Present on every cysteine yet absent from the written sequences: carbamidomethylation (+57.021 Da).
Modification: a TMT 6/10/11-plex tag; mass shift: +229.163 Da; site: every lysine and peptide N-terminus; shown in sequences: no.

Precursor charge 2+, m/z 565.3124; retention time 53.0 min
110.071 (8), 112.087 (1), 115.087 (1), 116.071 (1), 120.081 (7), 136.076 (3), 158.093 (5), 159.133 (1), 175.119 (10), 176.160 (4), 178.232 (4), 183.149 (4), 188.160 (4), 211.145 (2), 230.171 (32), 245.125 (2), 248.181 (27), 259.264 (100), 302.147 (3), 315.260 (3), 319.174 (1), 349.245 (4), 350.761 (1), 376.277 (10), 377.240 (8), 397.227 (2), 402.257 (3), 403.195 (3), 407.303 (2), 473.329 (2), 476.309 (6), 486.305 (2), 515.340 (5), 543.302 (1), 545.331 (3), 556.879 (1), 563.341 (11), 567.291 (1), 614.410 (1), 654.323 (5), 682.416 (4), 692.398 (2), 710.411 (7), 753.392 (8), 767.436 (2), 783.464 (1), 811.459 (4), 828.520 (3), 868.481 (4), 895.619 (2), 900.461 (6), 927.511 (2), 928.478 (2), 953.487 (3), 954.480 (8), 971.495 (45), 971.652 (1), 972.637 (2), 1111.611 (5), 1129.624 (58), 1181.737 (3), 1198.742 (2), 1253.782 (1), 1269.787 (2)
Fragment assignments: 175.119: y1 +R; 319.174: y3 +GS; 567.291: y5 +FT; 654.323: y6 +S; 753.392: y7 +V; 377.240: b1 +F; 476.309: b2 +V; 563.341: b3 +S; 710.411: b4 +F; 811.459: b5 +T; 868.481: b6 +G; 158.093: y1-17; 245.125: y2-17; 302.147: y3-17; 403.195: y4-17; 545.331: b3-18; 692.398: b4-18; 349.245: a1; 682.416: a4; 783.464: a5; 1129.624: precursor; 112.087: R-17 immonium; 120.081: F immonium; 230.171: cleaved tag
Top candidate: FVSFTGSR (99%)
PTMs: only the fixed ones
Monoisotopic mass: 1128.6130 Da
Share of listed intensity explained: 40%
Cleavages seen: 7 of 7
Organism: Bacillus subtilis
Precursor neutral mass: 1128.610 Da

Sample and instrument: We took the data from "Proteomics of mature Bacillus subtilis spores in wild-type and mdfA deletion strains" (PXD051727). Species: Bacillus subtilis PY79. Enzymatic digestion was performed using trypsin. Mass spectrometer: Orbitrap Fusion.